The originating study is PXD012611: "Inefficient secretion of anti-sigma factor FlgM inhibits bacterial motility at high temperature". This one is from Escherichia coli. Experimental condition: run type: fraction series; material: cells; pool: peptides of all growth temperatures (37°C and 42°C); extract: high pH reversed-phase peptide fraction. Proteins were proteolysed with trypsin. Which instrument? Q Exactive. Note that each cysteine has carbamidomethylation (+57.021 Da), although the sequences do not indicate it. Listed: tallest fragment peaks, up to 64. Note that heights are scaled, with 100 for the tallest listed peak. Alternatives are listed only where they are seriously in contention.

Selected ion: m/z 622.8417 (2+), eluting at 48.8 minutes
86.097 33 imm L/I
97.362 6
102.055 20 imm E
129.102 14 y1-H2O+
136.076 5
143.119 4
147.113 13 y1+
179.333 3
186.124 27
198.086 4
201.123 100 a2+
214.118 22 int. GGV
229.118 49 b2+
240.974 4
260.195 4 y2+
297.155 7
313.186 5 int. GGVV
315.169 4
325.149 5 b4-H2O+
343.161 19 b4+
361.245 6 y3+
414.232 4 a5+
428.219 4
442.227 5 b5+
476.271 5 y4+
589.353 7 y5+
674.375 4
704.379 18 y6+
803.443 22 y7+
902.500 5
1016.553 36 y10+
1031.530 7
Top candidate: VEGGVVDLN(deam)TLK
Probability correct: 0.99
Modifications: deamidation on N9
Chemical formula: C54H93N13O20
Calculated mass: 1243.6660 Da
Cleavages seen: 9 of 11
Taxon: Escherichia coli
Measured neutral mass: 1243.669 Da